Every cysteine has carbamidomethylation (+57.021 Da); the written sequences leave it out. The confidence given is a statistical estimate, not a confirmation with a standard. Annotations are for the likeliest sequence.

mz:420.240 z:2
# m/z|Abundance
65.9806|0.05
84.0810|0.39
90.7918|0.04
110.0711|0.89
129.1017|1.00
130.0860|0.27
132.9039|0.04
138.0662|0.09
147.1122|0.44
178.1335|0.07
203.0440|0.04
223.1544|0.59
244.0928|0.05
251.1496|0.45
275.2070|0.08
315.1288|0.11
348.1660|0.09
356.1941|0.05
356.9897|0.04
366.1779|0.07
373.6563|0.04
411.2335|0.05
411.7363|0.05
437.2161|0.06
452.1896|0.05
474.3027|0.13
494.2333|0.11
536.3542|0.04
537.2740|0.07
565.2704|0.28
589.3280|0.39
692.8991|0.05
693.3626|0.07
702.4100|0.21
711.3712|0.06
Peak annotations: {"y1": 147.1122, "y2": 275.2070, "y5": 474.3027, "y6": 589.3280, "y7": 702.4100, "b2": 251.1496, "b3": 366.1779, "b4": 437.2161, "b5": 494.2333, "b6": 565.2704, "b7": 693.3626, "y1-H2O": 129.1017, "y1-NH3": 130.0860, "b3-H2O": 348.1660, "a2": 223.1544, "a6": 537.2740, "precursor-H2O 2+": 411.2335, "int(DAG)": 244.0928, "int(DAGA)": 315.1288, "K-NH3 immonium": 84.0810, "H immonium": 110.0711, "precursor-H2O 2+ iso1": 411.7363}
Best hit: HIDAGAKK (highly likely, 90%) / HLDAGAKK (less likely, 5%)
PTMs: none; Molecular formula: C36H62N12O11; Neutral mass: 838.465 Da; Residues the ladder does not order: none

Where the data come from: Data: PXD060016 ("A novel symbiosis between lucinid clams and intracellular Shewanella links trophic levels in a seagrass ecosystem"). Metaproteomic study of gill tissue from the lucinid clam Loripes orbiculatus collected in intertidal seagrass meadows at two sites, characterising the sulfur-oxidizing symbiont and a novel intracellular Shewanella symbiont. Twenty specimens (10 per site) were analysed. Experimental condition: organism: Loripes orbiculatus with symbionts (Candidatus Thiodiazotropha taylori, Shewanella sp.); material: gill tissue; setting: intertidal seagrass sediment. Enzymatic digestion was performed using trypsin. Peptides were fragmented with HCD and the spectra were recorded on Q Exactive HF.